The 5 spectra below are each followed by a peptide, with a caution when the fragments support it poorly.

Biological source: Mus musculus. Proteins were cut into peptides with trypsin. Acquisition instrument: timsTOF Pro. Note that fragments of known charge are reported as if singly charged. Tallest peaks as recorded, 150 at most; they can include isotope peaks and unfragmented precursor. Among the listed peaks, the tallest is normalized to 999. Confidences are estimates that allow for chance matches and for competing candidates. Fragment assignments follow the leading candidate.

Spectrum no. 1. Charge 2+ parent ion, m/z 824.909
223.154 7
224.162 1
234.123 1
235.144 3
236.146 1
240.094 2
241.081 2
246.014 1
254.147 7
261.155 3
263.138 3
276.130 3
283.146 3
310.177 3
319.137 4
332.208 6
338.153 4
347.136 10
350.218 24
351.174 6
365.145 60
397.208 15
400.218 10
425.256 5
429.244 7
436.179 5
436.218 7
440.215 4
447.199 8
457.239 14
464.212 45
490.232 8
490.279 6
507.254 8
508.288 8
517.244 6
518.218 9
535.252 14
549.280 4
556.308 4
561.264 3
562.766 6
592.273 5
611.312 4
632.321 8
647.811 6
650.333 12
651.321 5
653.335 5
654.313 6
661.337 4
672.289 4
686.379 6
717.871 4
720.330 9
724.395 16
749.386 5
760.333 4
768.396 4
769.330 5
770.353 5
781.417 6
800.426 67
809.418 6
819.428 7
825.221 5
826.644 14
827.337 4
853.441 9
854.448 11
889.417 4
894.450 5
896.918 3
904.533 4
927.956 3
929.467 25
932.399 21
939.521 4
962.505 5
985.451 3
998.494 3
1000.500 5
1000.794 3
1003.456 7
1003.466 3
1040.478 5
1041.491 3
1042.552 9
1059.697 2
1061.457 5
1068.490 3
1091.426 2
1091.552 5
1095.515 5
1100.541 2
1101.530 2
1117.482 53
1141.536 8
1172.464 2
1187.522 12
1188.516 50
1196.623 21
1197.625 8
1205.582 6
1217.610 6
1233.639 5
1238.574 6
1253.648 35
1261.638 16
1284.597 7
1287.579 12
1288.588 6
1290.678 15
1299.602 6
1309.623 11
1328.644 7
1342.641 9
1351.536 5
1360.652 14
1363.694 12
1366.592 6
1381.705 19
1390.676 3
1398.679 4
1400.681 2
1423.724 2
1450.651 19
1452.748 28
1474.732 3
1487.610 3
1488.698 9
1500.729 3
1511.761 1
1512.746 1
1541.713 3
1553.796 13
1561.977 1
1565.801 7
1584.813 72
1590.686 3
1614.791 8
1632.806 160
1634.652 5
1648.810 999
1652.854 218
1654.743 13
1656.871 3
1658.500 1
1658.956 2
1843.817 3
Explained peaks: 1648.81 parent; 350.22 b3; 650.33 y5; 1141.54 y10; 632.32 y5-H2O; 508.29 b5; 223.15 a2; 562.77 y10-NH3^2+; 1299.60 y12; 332.21 b3-H2O; 490.28 b5-H2O; 1040.48 y9; 749.39 y6; 1398.68 y13; 549.28 y4; 1474.73 b14; 1100.54 b11; 1511.76 y14
Top hit: HLVSATM[+15.9949]SGVTTC[+57.0215]LR (confidence 50%)

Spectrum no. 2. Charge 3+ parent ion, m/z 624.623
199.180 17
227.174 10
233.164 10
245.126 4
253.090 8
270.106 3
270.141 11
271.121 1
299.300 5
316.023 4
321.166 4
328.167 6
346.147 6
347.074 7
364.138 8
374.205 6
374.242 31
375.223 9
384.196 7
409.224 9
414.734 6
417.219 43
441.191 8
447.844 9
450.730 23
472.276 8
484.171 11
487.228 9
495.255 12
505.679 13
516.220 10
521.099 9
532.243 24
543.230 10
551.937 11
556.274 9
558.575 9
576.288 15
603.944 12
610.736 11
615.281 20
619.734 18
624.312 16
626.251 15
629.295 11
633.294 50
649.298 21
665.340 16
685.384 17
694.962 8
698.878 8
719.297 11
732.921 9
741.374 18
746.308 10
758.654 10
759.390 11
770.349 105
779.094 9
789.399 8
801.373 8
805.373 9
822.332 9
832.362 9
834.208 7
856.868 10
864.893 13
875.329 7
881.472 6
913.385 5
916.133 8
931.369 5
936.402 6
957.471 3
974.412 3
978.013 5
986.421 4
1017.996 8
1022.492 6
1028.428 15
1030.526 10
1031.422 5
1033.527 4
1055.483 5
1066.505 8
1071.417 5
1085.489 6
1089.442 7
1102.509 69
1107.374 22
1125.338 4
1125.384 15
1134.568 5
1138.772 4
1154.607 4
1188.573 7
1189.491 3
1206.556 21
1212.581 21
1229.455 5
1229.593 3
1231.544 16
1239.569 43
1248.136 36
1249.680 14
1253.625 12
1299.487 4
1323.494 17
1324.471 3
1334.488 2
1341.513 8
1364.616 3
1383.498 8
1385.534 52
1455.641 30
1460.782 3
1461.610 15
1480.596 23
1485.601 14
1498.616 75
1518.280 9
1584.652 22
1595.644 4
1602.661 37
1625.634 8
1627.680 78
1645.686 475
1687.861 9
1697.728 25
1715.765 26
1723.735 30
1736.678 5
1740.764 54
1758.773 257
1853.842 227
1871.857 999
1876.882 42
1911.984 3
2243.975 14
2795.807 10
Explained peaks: 1871.86 parent; 1645.69 y13; 1758.77 y14; 770.35 y6; 1627.68 y13-H2O; 1498.62 y12; 1102.51 b9; 1740.76 y14-H2O; 1385.53 y11; 633.29 y5; 417.22 y3; 1239.57 b10; 374.24 b3; 1455.64 b12; 1697.73 b14; 532.24 y4; 1480.60 y12-H2O; 1107.37 y9-H2O; 615.28 y5-H2O; 619.73 y10^2+; 199.18 a2; 1125.38 y9; 505.68 y8^2+; 610.74 y10-H2O^2+; 227.17 b2
Top hit: ILFIFIDSDHTDNQR with a calcium ion in place of two protons (+37.947 Da) (unlocalised) (confidence 90%)

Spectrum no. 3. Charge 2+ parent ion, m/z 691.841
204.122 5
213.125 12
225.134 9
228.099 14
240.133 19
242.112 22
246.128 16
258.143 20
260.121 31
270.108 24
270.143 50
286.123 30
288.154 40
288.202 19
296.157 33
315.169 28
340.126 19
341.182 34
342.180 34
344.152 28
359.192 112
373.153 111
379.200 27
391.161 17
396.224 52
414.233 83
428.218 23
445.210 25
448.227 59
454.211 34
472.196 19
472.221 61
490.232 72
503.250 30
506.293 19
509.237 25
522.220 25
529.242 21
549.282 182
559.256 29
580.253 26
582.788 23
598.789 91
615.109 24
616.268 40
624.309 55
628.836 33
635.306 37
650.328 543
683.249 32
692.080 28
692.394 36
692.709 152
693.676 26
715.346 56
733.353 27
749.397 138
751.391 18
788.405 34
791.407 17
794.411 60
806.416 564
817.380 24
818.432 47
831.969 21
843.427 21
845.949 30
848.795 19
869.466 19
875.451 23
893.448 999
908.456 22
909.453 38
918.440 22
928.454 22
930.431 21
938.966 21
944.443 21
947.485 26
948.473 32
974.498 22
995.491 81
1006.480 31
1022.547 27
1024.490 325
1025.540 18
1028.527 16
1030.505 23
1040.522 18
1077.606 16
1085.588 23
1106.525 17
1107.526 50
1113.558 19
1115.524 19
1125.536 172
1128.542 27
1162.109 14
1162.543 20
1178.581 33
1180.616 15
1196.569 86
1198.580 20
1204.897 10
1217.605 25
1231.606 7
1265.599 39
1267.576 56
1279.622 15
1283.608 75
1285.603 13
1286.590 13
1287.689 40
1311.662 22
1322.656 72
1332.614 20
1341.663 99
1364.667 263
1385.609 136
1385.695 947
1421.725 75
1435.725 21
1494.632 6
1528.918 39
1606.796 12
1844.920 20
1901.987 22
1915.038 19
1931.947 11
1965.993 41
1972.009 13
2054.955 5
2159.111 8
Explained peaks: 893.45 y8; 806.42 y7; 650.33 y5; 1024.49 y9; 549.28 y4; 1125.54 y10; 749.40 y6; 359.19 b4; 598.79 y11^2+; 1196.57 y11; 1283.61 y12; 490.23 b5; 472.22 b5-H2O; 448.23 y3; 715.35 b8-H2O; 1107.53 y10-H2O; 616.27 b7-H2O; 1265.60 y12-H2O; 341.18 b4-H2O; 788.41 y7-H2O; 1006.48 y9-H2O; 559.26 b6-H2O; 733.35 b8; 258.14 b3; 240.13 b3-H2O; 288.20 y2; 391.16 SATM internal
Top hit: VSATMSGVTTC[+57.0215]LR (confidence 99%)
Bond coverage: 11 of 12

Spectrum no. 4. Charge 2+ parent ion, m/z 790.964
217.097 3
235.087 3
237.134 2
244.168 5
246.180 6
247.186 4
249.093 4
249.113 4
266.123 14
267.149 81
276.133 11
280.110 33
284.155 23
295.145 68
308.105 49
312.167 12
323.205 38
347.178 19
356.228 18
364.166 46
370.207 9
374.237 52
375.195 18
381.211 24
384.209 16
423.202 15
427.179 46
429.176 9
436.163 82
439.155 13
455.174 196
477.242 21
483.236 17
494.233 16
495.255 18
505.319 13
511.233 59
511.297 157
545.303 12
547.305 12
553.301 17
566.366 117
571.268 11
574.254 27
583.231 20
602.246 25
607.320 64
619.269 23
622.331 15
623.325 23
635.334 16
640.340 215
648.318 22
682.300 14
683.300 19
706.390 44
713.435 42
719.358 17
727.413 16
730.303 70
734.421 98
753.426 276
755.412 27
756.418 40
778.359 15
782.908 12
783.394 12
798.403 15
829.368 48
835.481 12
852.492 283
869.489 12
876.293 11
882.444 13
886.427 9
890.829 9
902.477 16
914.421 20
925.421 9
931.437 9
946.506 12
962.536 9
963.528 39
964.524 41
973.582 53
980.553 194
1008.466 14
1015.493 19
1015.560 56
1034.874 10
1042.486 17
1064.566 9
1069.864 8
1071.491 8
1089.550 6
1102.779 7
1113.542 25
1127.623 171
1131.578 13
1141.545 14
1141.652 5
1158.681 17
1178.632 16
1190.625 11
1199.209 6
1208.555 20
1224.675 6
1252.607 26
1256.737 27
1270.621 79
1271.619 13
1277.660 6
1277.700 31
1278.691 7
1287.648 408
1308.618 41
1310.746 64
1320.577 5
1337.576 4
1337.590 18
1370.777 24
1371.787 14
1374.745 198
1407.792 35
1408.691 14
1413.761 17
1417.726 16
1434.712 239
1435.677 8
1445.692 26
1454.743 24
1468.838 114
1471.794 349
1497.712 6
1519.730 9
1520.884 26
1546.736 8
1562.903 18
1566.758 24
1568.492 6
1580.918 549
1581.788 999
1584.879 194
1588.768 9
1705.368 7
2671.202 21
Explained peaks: 1580.92 parent; 566.37 y5; 1015.56 b10; 973.58 y8; 713.44 y6; 1256.74 y11; 755.41 b8; 727.41 a8; 244.17 y2
Top hit: PVAGPSVFLFPPKPK (confidence 40%)

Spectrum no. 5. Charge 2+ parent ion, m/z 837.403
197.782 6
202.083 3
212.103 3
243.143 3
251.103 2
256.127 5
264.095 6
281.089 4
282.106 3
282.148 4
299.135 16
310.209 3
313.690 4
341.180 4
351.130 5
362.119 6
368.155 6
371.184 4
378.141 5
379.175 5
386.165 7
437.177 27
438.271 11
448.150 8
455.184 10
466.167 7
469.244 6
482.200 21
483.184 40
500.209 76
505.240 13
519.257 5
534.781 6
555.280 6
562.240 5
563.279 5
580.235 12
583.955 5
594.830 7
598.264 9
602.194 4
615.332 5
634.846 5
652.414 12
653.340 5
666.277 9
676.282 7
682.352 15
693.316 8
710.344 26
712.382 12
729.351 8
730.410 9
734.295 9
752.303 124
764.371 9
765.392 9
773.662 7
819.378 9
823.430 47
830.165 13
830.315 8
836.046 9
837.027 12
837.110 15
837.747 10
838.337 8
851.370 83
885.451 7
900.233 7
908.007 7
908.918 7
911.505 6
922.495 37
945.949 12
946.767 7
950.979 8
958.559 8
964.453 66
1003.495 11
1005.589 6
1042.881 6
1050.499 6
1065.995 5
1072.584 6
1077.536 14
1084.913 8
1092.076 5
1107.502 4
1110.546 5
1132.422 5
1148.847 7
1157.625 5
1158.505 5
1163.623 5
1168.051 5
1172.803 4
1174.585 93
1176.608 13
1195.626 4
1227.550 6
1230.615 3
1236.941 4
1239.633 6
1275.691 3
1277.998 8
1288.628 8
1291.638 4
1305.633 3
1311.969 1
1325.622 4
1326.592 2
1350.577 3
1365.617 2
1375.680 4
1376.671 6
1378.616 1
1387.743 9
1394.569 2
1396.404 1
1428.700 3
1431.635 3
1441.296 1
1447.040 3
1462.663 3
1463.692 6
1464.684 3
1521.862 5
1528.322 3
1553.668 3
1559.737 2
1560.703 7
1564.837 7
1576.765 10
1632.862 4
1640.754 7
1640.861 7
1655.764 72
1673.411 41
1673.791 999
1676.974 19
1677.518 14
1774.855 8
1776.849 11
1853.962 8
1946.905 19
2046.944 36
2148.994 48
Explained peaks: 1673.79 parent; 752.30 y6; 1174.59 y10; 851.37 y7; 500.21 b5; 964.45 y8; 823.43 b8; 483.18 b5-NH3; 922.50 b9; 710.34 b7; 482.20 b5-H2O; 299.14 b3; 682.35 a7; 1077.54 y9; 505.24 y4; 580.24 b6-NH3; 438.27 NPII internal; 734.30 y6-H2O; 693.32 b7-NH3; 1288.63 y11; 386.17 b4; 368.16 b4-H2O; 282.11 b3-NH3; 212.10 b2
Top hit: PNSSNPIIVSC[+57.0215]GWDK (confidence 99%)
Bond coverage: 9 of 14